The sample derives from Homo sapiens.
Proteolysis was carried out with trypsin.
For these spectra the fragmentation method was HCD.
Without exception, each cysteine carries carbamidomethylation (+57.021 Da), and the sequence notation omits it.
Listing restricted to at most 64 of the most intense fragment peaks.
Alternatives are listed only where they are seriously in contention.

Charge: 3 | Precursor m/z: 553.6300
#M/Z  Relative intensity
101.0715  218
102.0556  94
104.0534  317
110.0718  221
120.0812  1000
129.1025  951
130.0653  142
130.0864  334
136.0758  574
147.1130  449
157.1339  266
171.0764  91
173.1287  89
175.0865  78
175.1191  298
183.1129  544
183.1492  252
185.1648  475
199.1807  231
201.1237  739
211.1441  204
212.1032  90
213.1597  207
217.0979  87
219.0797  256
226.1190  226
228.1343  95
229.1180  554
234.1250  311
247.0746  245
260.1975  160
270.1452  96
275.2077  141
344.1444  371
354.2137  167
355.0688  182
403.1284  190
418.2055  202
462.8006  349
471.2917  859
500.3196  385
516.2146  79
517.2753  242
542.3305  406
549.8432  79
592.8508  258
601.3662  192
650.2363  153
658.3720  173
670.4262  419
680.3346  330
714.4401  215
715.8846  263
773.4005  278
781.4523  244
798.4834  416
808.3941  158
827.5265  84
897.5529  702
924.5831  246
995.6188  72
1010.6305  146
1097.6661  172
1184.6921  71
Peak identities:
ion	m/z
y1	147.1130
y2	260.1975
y4	471.2917
y5	542.3305
y6	670.4262
y7	798.4834
y8	897.5529
y9	1010.6305
y10	1097.6661
y11	1184.6921
y11^2+	592.8508
y12^2+	658.3720
y13^2+	715.8846
y14^2+	773.4005
b2	229.1180
b3	344.1444
y1-H2O	129.1025
y1-NH3	130.0864
y7-NH3	781.4523
a2	201.1237
internal IV-CO	185.1648
internal PN	212.1032
internal IV	213.1597
internal MS	219.0797
internal VQ	228.1343
internal DM	247.0746
imm Q	101.0715
imm M	104.0534
What it could be:
* LDDMSSIVQKAPNLK, probability 99%
Modified residues: none
Chemical formula: C71H123N19O24S
Calculated monoisotopic mass: 1657.8709 Da
Precursor error: -1.6 ppm
Intensity explained: 54%
Taxon: Homo sapiens
Stretches of unproven order: P12-N13